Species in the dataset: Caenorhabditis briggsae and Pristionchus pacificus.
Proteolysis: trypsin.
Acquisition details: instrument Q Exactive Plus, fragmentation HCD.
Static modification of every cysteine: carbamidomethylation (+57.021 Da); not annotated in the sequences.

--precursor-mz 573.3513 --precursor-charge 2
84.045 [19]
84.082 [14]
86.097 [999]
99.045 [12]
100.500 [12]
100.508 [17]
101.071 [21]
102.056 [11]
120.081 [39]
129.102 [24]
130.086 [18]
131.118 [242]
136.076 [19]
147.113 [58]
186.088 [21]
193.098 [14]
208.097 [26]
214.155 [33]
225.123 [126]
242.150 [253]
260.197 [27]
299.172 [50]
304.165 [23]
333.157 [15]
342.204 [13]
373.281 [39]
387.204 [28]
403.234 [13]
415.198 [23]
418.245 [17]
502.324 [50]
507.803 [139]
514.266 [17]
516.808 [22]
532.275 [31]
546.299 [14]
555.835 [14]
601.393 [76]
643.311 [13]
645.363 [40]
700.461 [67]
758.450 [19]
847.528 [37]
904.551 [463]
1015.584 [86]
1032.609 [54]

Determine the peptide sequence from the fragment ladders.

Charge 2+ and m/z 573.3513 put the neutral mass of the precursor at 1144.688 Da.

y series from the C-terminal end, starting value H2O + H+ (19.018):
y1 147.113: +128.095 = K
y2 260.197: +113.084 = L/I
y3 373.281: +113.084 = L/I
y4 502.324: +129.043 = E
y5 601.393: +99.069 = V
y6 700.461: +99.068 = V
y7 847.528: +147.067 = F
y8 904.551: +57.023 = G
y9 1032.609: +128.058 = Q
Taking the last y ion from MH+ leaves 113.09 = L/I

Stepping through the b ions from the N-terminus, beginning from a proton (1.007):
b2 242.150: +241.143 = possibly L/I + Q (order not shown)
b3 299.172: +57.022 = G

The match is IQGFVVELLK (calculated mass 1144.686 Da). Caveat: nothing in these steps tells L from I.

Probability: 99%
Ions assigned: 84.045 E-H2O immonium | 84.082 K-NH3 immonium | 86.097 L/I immonium | 101.071 Q immonium | 102.056 E immonium | 120.081 F immonium | 129.102 y1-H2O+ | 130.086 y1-NH3+ | 147.113 y1+ | 186.088 QG internal | 214.155 a2+ | 225.123 b2-NH3+ | 242.150 b2+ | 260.197 y2+ | 299.172 b3+ | 304.165 GFV internal | 333.157 QGF internal | 342.204 VEL internal | 373.281 y3+ | 403.234 GFVV internal | 502.324 y4+ | 507.803 y9-H2O++ | 516.808 y9++ | 601.393 y5+ | 700.461 y6+ | 847.528 y7+ | 904.551 y8+ | 1015.584 y9-NH3+ | 1032.609 y9+